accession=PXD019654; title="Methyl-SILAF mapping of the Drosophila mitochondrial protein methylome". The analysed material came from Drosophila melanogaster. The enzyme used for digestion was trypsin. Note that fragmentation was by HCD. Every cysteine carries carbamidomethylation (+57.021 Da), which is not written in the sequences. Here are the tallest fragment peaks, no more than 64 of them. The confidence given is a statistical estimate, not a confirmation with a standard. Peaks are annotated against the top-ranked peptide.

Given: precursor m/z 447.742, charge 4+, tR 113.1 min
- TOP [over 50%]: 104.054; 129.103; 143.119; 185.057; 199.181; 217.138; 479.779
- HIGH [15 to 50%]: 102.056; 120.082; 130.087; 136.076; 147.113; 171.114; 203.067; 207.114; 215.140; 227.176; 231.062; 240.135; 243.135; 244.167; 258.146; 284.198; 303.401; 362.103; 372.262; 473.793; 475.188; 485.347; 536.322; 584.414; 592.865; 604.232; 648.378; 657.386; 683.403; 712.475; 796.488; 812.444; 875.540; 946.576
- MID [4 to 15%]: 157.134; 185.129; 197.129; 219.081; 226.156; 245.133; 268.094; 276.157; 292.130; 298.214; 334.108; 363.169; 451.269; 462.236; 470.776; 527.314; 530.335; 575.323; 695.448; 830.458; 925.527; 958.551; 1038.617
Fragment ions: 129.103 [y1-18] | 104.054 [immonium M] | 479.779 [y8(2+)] | 362.103 [b3] | 536.322 [y9(2+)] | 147.113 [y1] | 231.062 [b2] | 258.146 [y2-18] | 203.067 [a2] | 657.386 [y11(2+)] | 130.087 [y1-17] | 592.865 [y10(2+)] | 648.378 [y5] | 120.082 [immonium F] | 284.198 [LLG internal] | 475.188 [b4] | 102.056 [immonium E] | 604.232 [b5] | 276.157 [y2] | 958.551 [y8] | 451.269 [y7(2+)] | 470.776 [y8-18(2+)] | 527.314 [y9-18(2+)] | 334.108 [a3]
Best candidate: DDMIELLGPRPFKEK
Est. probability: 99%
Calculated monoisotopic mass: 1786.9288 Da
Matched intensity: 43%
Backbone bonds with an ion: 10 of 14
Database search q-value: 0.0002
Observed mass: 1786.939 Da